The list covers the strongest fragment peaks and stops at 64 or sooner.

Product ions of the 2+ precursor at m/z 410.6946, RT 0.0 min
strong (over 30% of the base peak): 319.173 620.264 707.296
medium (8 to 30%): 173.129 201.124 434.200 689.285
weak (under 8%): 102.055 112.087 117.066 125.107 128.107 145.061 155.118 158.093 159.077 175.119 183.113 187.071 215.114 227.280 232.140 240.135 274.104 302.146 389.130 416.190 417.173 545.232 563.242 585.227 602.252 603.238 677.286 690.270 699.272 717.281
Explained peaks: [(175.119, "y1 +R"), (232.140, "y2 +G"), (319.173, "y3 +S"), (434.200, "y4 +D"), (563.242, "y5 +E"), (620.264, "y6 +G"), (707.296, "y7 +S"), (201.124, "b2 +LS"), (158.093, "y1-NH3"), (215.114, "y2-NH3"), (302.146, "y3-NH3"), (416.190, "y4-H2O"), (417.173, "y4-NH3"), (545.232, "y5-H2O"), (602.252, "y6-H2O"), (603.238, "y6-NH3"), (689.285, "y7-H2O"), (690.270, "y7-NH3"), (183.113, "b2-H2O"), (240.135, "b3-H2O"), (173.129, "a2"), (117.066, "int. SG-CO"), (145.061, "int. SG"), (159.077, "int. GE-CO"), (187.071, "int. GE"), (274.104, "int. SGE"), (389.130, "int. SGED"), (102.055, "immonium E"), (112.087, "immonium R-NH3")]
Peptide matches:
- LSGEDSGR: firm, 99%
Modified residues: none
Matched intensity: 94%
Bond coverage: 7 of 7
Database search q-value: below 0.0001
Observed mass: 819.375 Da
Residues the ladder does not order: none

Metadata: Protease used: trypsin. Note that fragmentation was by HCD.